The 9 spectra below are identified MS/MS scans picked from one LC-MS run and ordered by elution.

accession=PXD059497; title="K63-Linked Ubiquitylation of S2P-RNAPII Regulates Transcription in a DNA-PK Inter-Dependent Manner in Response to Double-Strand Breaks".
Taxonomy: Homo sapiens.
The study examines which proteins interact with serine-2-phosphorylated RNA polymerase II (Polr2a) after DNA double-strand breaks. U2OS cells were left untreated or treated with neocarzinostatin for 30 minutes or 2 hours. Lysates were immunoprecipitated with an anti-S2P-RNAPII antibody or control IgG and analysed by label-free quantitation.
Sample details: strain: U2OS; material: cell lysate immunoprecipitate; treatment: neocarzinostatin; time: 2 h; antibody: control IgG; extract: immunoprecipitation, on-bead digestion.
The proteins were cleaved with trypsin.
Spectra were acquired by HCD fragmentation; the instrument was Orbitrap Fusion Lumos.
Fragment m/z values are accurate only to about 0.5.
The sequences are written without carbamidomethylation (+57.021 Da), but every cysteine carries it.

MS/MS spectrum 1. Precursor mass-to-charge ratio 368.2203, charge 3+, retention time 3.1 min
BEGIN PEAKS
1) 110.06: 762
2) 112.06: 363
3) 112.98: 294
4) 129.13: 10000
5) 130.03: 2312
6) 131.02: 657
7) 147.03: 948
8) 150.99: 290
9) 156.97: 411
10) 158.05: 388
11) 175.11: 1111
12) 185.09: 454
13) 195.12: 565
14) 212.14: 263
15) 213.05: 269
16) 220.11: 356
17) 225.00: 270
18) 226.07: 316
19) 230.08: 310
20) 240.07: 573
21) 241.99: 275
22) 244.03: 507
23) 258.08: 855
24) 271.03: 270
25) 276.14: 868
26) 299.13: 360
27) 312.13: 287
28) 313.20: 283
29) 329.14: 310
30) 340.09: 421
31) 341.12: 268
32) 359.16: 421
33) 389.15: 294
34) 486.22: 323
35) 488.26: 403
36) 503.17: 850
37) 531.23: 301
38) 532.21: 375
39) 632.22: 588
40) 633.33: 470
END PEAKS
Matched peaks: 147.03 y1, 276.14 y2, 389.15 y3, 503.17 y4, 632.22 y5, 241.99 b2, 129.13 y1-H2O, 258.08 y2-H2O
Rank 1: LKTKENLEK
Match confidence: 90%
Next best: KEKAEKLEK [5%]
Another sequence also explains some of the peaks.
Bond coverage: 6 of 8
Residues whose order the peaks leave open: L1-K2, T3-K4

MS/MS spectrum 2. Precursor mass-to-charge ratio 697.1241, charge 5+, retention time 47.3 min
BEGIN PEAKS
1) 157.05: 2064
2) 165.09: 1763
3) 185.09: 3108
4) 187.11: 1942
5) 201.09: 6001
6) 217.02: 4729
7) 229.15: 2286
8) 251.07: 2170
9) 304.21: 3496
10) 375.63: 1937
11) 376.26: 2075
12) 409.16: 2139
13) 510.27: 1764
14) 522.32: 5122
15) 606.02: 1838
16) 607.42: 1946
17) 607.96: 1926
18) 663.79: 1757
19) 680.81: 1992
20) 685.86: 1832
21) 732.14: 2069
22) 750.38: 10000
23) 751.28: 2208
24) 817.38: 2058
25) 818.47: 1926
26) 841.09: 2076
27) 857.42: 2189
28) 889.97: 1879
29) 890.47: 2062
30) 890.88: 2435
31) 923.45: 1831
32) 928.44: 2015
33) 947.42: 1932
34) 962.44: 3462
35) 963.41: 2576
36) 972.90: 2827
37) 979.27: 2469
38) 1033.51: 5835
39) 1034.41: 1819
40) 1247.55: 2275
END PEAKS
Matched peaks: 510.27 y4, 817.38 y6, 409.16 y6++, 1033.51 y8, 1247.55 y10, 841.09 y20+++, 229.15 b2, 750.38 b6, 375.63 b6++, 962.44 b8, 972.90 b16++, 201.09 a2, 928.44 y7-H2O or y15-H2O++, 751.28 b6 isotope, 963.41 b8 isotope, 1034.41 y8 isotope
Rank 1: DLLRHDPDLHMHQGYDKYDVSEFCSYIK
Match confidence: 90%
Next best: none
Bond coverage: 8 of 27
Protein's organism: Homo sapiens
Residues whose order the peaks leave open: D1-L2, L3-D6, P7-D8, L9-D16, K17-Y18, D19-V20, S21-E22, F23-C24, S25-K28

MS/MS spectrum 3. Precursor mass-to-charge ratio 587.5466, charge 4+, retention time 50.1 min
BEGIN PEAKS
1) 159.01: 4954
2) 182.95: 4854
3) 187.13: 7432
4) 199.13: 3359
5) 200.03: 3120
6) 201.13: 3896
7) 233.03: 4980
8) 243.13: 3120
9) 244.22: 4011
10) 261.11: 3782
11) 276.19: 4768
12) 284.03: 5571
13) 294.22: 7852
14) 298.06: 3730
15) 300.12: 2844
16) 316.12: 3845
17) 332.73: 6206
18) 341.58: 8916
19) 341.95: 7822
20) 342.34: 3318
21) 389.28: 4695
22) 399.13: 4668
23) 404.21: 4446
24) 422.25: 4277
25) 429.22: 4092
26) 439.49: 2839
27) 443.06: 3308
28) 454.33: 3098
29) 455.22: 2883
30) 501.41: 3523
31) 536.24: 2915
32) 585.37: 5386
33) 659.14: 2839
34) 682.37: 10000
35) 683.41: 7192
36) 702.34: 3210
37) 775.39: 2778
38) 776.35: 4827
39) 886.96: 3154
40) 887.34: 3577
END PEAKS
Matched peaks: 294.22 y2, 422.25 y3, 585.37 y4, 682.37 y5, 887.34 y14++, 261.11 b2, 776.35 b12++, 276.19 y2-H2O, 404.21 y3-H2O, 243.13 b2-H2O, 429.22 b3-H2O, 233.03 a2, 159.01 immonium W
Rank 1: YPWKEFLKEEEADPYKFK
Match confidence: 90%
Next best: none
Bond coverage: 7 of 17
Protein's organism: Homo sapiens
Residues whose order the peaks leave open: Y1-P2, W3-K4, E5-A12, F17-K18

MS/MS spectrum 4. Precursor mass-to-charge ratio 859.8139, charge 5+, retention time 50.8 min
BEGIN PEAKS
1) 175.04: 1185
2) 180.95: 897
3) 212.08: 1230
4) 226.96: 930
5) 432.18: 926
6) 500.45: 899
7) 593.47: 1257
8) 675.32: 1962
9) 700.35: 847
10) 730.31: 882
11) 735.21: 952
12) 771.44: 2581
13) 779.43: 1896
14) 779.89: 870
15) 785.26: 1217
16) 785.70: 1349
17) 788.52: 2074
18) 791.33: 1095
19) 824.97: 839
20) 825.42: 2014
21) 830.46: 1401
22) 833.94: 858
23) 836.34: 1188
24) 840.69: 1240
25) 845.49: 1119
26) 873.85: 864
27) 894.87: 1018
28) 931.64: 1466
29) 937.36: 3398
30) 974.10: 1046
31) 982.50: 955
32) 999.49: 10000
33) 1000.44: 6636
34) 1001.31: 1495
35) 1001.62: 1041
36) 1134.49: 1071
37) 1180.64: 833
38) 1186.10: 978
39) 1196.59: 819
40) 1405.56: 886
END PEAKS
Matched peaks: 175.04 y1, 432.18 y3, 675.32 y5, 788.52 y6, 999.49 y8, 500.45 y8++, 700.35 b6, 771.44 b7, 779.43 b14++, 836.34 b15++, 1405.56 b24++, 937.36 b24+++, 982.50 y8-NH3, 1000.44 y8 isotope
Rank 1: KLNESQAPKADNNFNKEQQNAFYEILNM(+15.99)PNLNEEQR
Match confidence: 90%
Next best: none
Bond coverage: 10 of 35
Protein's organism: Staphylococcus aureus
Residues whose order the peaks leave open: K1-Q6, P8-F14, K16-E24, I25-M28, P29-N30, N32-E33, E34-Q35

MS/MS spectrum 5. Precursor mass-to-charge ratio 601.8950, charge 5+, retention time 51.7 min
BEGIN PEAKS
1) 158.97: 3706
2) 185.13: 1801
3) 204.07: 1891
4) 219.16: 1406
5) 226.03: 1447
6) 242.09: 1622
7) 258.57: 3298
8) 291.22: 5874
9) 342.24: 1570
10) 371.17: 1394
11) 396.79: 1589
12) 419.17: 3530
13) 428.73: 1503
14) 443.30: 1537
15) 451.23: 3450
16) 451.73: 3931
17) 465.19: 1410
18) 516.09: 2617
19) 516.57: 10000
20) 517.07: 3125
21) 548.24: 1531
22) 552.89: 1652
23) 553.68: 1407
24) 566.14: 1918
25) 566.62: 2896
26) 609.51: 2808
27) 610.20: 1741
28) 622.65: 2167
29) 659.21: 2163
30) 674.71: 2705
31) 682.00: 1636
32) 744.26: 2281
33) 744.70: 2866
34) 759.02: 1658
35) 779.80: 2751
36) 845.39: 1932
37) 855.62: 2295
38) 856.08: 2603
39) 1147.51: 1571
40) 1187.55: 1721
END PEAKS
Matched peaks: 204.07 y2, 291.22 y3, 419.17 y4, 258.57 y5++, 845.39 y8, 219.16 b2, 451.23 b7++, 517.07 b8++, 566.14 b9++, 622.65 b10++, 610.20 b5-NH3, 516.09 y5 or y9++, 744.26 y7 or b12++, 158.97 immonium W
Rank 1: AFDRHCNMVLENVKEMWTEVPKSGK
Match confidence: 99%
Next best: none
Bond coverage: 10 of 24
Protein's organism: Homo sapiens
Residues whose order the peaks leave open: A1-F2, D3-N7, E11-W17, T18-V20, G24-K25

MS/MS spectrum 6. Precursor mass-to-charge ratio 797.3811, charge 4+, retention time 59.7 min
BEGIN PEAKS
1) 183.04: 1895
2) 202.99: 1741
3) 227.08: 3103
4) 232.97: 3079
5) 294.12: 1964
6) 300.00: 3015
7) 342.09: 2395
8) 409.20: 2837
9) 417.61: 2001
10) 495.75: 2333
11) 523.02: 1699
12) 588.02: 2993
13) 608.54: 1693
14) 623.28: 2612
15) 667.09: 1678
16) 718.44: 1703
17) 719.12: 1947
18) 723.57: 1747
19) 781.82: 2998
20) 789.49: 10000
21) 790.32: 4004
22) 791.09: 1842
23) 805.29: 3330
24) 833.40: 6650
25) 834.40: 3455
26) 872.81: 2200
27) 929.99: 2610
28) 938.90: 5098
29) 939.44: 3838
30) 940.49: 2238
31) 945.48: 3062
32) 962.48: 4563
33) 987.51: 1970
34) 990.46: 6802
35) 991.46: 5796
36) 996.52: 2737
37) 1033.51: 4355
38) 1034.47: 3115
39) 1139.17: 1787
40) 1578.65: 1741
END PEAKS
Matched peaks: 294.12 y2, 623.28 y5, 833.40 y7, 962.48 y8, 1033.51 y9, 805.29 y14++, 990.46 b9, 495.75 b9++, 789.49 b14++, 588.02 b16+++, 938.90 b17++, 718.44 y6-H2O, 945.48 y8-NH3, 929.99 b17-H2O++, 834.40 y7 isotope, 1034.47 y9 isotope
Rank 1: QTSRVPLAHPEDMDPSDNYAEPIDTIFK
Match confidence: 90%
Next best: none
Bond coverage: 9 of 27
Protein's organism: Homo sapiens
Residues whose order the peaks leave open: Q1-H9, P10-D14, P15-S16, N18-Y19, P22-I23, D24-I26, F27-K28

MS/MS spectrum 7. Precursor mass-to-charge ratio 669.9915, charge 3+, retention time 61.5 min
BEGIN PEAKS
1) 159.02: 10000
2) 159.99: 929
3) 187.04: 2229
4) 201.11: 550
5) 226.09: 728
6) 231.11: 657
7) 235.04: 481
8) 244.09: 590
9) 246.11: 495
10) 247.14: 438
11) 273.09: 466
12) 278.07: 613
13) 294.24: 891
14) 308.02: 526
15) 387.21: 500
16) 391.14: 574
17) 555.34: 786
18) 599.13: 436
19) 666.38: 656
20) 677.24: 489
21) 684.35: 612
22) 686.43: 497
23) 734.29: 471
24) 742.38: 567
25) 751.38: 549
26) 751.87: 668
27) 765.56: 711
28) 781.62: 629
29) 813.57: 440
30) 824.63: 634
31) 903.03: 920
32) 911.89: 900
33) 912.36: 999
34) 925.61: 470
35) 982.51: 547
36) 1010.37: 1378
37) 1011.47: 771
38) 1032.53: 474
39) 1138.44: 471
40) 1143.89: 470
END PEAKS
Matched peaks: 294.24 y2, 555.34 y4, 684.35 y5, 911.89 y13++, 187.04 b2, 734.29 b6, 1010.37 b8, 666.38 y5-H2O, 159.02 immonium W, 1011.47 b8 isotope
Rank 1: SVEFDREFWKENFFK
Match confidence: 99%
Next best: none
Bond coverage: 6 of 14
Protein's organism: Homo sapiens
Residues whose order the peaks leave open: S1-V2, E3-R6, E7-F8, W9-K10, N12-F13, F14-K15

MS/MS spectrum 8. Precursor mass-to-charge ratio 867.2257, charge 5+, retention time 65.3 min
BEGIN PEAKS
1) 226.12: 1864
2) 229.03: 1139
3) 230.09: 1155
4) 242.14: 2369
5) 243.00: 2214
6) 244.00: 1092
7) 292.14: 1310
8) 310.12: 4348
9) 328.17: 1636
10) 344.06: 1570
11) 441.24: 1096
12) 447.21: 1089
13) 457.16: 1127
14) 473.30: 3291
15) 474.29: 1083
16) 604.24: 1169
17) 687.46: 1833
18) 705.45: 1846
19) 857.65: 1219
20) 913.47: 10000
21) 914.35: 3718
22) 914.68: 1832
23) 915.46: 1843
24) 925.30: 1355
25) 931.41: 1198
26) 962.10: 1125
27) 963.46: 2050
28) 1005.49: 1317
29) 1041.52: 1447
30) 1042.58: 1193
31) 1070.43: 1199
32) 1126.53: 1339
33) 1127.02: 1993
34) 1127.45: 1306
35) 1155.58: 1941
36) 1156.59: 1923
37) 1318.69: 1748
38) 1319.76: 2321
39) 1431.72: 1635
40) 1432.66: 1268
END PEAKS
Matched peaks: 310.12 y2, 473.30 y3, 687.46 y5, 913.47 y7, 457.16 y7++, 1041.52 y8, 1155.58 y9, 1318.69 y10, 1431.72 y11, 1070.43 y17++, 1127.02 y18++, 242.14 b2, 963.46 b8, 292.14 y2-H2O, 328.17 a3, 474.29 y3 isotope, 914.35 y7 isotope, 1042.58 y8 isotope, 1432.66 y11 isotope
Rank 1: IKNNDYQSIEELKDNFKLMCTNAMIYNKPETIYYK
Match confidence: 90%
Next best: none
Bond coverage: 12 of 34
Protein's organism: Homo sapiens
Residues whose order the peaks leave open: I1-K2, N3-S8, I9-K17, M19-M24, P29-E30, T31-I32, Y34-K35

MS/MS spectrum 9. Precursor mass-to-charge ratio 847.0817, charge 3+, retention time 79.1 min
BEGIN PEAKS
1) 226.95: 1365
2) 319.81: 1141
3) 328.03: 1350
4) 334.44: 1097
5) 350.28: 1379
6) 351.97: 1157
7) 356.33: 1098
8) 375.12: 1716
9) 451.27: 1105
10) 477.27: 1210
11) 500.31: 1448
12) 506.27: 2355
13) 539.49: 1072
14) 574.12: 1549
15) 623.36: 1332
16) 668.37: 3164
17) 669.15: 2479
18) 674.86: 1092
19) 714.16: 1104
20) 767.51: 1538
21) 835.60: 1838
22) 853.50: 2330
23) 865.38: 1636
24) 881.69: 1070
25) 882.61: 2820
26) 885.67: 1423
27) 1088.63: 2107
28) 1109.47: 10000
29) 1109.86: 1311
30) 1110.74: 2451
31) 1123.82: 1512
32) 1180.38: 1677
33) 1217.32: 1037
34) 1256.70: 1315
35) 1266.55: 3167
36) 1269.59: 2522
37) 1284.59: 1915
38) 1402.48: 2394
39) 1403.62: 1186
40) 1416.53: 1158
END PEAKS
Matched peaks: 451.27 y3, 623.36 y5, 1109.47 y9, 1256.70 y10, 539.49 b5, 668.37 b6, 767.51 b7, 865.38 y7-H2O
Rank 1: RATPIEVLCENFPEEMATYLR
Match confidence: 90%
Next best: none
Bond coverage: 7 of 20
Residues whose order the peaks leave open: R1-I5, L8-N11, P13-M16, A17-T18, Y19-R21